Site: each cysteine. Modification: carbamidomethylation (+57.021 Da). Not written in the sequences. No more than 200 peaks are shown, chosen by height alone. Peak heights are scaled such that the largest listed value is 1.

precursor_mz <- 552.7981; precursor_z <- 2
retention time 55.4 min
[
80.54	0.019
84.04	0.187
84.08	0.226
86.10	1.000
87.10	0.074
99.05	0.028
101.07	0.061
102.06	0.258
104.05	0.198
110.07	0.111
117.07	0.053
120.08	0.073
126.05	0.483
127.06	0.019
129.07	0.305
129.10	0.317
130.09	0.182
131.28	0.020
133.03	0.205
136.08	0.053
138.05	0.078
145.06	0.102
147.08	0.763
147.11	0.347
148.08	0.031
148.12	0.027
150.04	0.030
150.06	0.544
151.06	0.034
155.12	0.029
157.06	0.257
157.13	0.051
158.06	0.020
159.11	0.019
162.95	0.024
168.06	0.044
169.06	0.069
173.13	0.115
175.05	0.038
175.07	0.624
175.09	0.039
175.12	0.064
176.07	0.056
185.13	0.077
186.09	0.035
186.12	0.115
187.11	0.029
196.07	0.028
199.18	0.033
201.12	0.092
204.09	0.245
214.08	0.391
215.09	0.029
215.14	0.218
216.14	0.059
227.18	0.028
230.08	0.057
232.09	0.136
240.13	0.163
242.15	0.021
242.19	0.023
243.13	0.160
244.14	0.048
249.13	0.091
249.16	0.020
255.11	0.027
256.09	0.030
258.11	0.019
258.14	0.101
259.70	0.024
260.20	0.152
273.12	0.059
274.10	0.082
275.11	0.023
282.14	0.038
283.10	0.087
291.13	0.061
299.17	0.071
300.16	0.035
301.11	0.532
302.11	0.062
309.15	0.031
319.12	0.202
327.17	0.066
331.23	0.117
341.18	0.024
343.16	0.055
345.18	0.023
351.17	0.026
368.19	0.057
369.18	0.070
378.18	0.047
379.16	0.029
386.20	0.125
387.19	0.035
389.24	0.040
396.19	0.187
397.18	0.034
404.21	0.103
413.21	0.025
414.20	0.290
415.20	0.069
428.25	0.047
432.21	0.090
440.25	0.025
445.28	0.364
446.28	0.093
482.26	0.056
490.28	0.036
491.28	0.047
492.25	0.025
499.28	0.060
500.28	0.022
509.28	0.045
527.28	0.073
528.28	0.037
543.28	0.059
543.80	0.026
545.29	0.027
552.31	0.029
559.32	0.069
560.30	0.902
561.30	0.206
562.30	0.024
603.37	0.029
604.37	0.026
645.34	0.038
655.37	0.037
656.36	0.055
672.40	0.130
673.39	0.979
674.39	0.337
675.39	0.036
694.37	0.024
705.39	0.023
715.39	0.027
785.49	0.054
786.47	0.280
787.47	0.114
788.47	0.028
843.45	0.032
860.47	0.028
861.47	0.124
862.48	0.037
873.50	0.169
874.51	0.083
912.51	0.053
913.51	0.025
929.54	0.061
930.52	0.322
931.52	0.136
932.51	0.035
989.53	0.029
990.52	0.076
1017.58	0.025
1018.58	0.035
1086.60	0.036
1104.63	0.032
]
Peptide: EKSSLGNELK
Certainty: confident, 99%
Modifications: none
Elemental formula: C46H81N13O18
Calculated mass: 1103.5823 Da
Precursor error: -0.5 ppm
Matched intensity: 39%
Bond coverage: 7 of 9
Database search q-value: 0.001
Source protein: Coiled-coil domain-containing protein 110 (CCDC110, Q8TBZ0)
Location: 598-607
Protein's organism: Homo sapiens
Neutral mass: 1103.582 Da
Residues whose order the peaks leave open: E1-K2, G6-N7
Ions assigned: 147.11 [y1], 260.20 [y2], 389.24 [y3], 560.30 [y5], 673.39 [y6], 258.14 [b2], 345.18 [b3], 432.21 [b4], 545.29 [b5], 129.10 [y1-H2O], 130.09 [y1-NH3], 242.19 [y2-H2O], 543.28 [y5-NH3], 655.37 [y6-H2O], 656.36 [y6-NH3], 240.13 [b2-H2O], 327.17 [b3-H2O], 414.20 [b4-H2O], 527.28 [b5-H2O], 102.06 [a1], 404.21 [a4], 543.80 [prec-H2O^2], 283.10 [internal GNE-H2O], 301.11 [internal GNE], 84.04 [immonium E-H2O], 84.08 [immonium K-NH3], 86.10 [immonium L/I], 87.10 [immonium L/I iso1], 148.12 [y1 iso1], 302.11 [internal GNE iso1], 415.20 [b4-H2O iso1], 528.28 [b5-H2O iso1], 561.30 [y5 iso1], 562.30 [y5 iso2], 674.39 [y6 iso1], 675.39 [y6 iso2]

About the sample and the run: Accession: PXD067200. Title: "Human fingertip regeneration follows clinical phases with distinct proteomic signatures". This sample is of Homo sapiens origin. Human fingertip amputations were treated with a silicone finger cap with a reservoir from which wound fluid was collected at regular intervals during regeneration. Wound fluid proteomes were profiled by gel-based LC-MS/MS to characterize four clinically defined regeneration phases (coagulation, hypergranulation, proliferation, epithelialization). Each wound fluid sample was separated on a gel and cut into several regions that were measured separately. Sample details: material: wound fluid; clinical group: fingertip amputation wound; treatment: silicone finger cap. The protease here was trypsin. Measurements were performed with Q Exactive HF as the instrument.